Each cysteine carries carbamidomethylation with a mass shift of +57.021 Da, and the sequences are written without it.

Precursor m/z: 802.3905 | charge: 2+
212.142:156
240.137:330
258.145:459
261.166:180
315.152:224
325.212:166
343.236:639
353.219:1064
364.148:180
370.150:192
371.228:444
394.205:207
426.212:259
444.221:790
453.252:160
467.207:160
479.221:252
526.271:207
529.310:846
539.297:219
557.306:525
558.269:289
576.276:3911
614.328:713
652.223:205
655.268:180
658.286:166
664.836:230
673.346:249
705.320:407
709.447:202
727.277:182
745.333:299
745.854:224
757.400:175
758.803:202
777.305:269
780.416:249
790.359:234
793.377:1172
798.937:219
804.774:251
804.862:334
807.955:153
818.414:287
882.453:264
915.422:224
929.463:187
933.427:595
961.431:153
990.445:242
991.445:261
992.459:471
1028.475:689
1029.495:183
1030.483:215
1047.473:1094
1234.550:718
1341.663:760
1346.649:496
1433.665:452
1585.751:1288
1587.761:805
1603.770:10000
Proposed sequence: IGSLWGGDLEPGGW(+31.99)K (85%)
Calculated monoisotopic mass: 1602.7678 Da; Precursor error: -0.9 ppm; Bond coverage: 10 of 14; Organism: Akkermansia muciniphila; Observed mass: 1602.766 Da; Order not shown by the fragments: D8-L9, G12-K15
Interpreted peaks: b3-H2O = 240.137 | b3 = 258.145 | a4 = 343.236 | b4-H2O = 353.219 | b4 = 371.228 | int(GSLW) = 444.221 | y4 = 479.221 | a5 = 529.310 | b5-H2O = 539.297 | b5 = 557.306 | y5 = 576.276 | b6 = 614.328 | y6 = 705.320 | y14++ = 745.854 | parent-H2O++ = 793.377 | y8-H2O = 915.422 | y8 = 933.427 | y9 = 990.445 | y9 isotope = 991.445 | y10 = 1047.473 | y12 = 1346.649 | y13 = 1433.665 | parent = 1603.770

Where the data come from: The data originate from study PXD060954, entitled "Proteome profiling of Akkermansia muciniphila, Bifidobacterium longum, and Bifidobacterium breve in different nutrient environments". Source organism: Akkermansia muciniphila ATCC BAA-835. Recorded for this sample: strain: ATCC BAA-835; treatment: monoculture; medium: BHI base medium; material: cell pellet; time: 24 h. enzyme=trypsin. The instrument was timsTOF Pro.